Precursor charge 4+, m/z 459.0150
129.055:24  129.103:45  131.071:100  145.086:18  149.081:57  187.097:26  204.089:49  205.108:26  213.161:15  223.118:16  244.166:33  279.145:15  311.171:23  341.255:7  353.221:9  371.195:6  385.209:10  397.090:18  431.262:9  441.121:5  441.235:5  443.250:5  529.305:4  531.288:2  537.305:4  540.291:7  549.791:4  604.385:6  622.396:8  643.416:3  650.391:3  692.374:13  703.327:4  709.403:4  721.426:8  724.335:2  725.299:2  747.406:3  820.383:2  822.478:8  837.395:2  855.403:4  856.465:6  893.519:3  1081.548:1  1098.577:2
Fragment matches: 129.103 is y1-H2O+ | 244.166 is y2+ | 692.374 is y6-NH3+ | 622.396 is b6+ | 341.255 is b3+ | 856.465 is y7+ | 604.385 is b6-H2O+ | 549.791 is y9++ | 709.403 is y6+ | 531.288 is y14+++ | 1098.577 is y9+ | 1081.548 is y9-NH3+
Peptide call: LKVPPSINQFNHTLPK
Confidence in the match: good
Competing matches: none close
PTMs: none
Theoretical neutral mass: 1832.0309 Da
Precursor mass error: +0.0 ppm
Explained intensity: 21%
Bonds covered: 7 of 15
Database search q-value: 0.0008
Protein's organism: Plasmodium falciparum
Measured neutral mass: 1832.031 Da

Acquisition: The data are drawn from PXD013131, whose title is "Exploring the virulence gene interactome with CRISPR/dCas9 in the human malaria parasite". Sample source (organism): Plasmodium falciparum 3D7. Sample conditions: strain: 3D7. The proteins underwent trypsin digestion. Data were collected with HCD fragmentation on Q Exactive HF-X.